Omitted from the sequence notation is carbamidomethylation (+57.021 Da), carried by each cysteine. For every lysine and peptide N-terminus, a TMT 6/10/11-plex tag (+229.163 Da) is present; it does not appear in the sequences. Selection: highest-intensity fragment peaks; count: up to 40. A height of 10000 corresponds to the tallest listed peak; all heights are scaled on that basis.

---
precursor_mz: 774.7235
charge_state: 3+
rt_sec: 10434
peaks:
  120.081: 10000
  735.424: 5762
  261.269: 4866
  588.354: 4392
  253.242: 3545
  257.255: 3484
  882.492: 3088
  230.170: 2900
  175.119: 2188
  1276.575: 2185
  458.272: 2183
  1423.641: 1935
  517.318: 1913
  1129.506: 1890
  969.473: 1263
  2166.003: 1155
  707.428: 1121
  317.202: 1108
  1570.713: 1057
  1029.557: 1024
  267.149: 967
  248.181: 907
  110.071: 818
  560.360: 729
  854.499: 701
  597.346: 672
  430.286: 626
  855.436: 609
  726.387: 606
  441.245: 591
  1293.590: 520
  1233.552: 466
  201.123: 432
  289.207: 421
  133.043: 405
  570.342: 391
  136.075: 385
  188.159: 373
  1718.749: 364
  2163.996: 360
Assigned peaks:
120.081: Imm-F
735.424: b5
588.354: b4
882.492: b6
230.170: tag ion
175.119: y1
1276.575: y10-NH3
458.272: y4
1423.641: y11-NH3
517.318: b3
1129.506: y9-NH3
969.473: y8-NH3
707.428: a5
317.202: b1
1570.713: y12-NH3
1029.557: b7
560.360: a4
854.499: a6
597.346: y5-NH3
430.286: b2
855.436: y7-NH3
726.387: y6-NH3
441.245: y4-NH3
1293.590: y10
201.123: int(LS)
289.207: a1
133.043: Imm-C(cam)
570.342: b4-H2O
Candidates, best first: {"SLSAFFFFCNEERPSVR": 0.99}
Modifications: only the fixed ones
Elemental formula: C103[13C]4H157N26[15N]O29S
Explained intensity: 74%
Cleavages seen: 9 of 16
From protein: High mobility group protein B1 (MGAL_10B077304, A0A8B6H1K1)
Position in protein: 100-116
Organism: Mytilus galloprovincialis
Observed mass: 2321.149 Da

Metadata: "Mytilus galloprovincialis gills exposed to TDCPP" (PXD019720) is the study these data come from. Biological source: Mytilus galloprovincialis. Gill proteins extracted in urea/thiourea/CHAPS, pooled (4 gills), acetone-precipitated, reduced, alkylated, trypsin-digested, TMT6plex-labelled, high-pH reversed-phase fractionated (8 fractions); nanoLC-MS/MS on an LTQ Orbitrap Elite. Sample conditions: run type: fraction series; material: gills; mixed conditions: control, solvent control (acetone) and TDCPP 10 µg/L at 7 and 28 days; extract: high pH reversed-phase peptide fraction; fraction: fraction 8. The proteins were cleaved with trypsin. Tandem mass spectra were obtained on LTQ Orbitrap Elite.